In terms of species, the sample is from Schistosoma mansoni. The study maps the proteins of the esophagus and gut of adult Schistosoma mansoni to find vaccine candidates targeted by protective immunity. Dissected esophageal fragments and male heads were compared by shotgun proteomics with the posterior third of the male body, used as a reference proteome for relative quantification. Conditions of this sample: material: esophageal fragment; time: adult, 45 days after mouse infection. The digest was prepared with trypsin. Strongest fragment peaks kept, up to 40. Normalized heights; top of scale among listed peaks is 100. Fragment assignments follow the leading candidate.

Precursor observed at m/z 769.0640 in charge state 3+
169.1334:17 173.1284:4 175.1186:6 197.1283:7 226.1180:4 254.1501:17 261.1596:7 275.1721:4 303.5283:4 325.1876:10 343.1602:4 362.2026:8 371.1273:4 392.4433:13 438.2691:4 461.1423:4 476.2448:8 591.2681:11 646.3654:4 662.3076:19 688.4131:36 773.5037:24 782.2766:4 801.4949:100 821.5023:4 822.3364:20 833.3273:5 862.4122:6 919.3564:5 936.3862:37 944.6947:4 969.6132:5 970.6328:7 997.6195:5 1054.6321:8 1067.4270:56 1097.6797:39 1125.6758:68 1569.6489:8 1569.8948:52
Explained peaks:
y3 +GAK	275.1721
y4 +S	362.2026
y5 +N	476.2448
y6 +D	591.2681
y7 +A	662.3076
y8 +C[Carbamidomethyl]	822.3364
y9 +N	936.3862
y10 +M	1067.4270
b6	688.4131
b7 +L	801.4949
b9 +PV	997.6195
b10 +G	1054.6321
b11 +A	1125.6758
y9-17	919.3564
a7	773.5037
a11	1097.6797
PV-28 internal	169.1334
PV internal	197.1283
PVG internal	254.1501
PVGA internal	325.1876
PVGAI internal	438.2691
NC[Carbamidomethyl]AD internal	461.1423
Peptide: FRISLALPVGAIMNC[Carbamidomethyl]ADNSGAK
Conf.: very strong
Formula: C99H165N29O30S2 | Calculated mass: 2304.1719 Da | Precursor mass error: -0.7 ppm | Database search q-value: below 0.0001 | Protein: Large ribosomal subunit protein uL14 (G4V5P5) | Position in protein: 14-35 | Species: Schistosoma mansoni | Order not shown by the fragments: F1-A6, P8-V9, G20-K22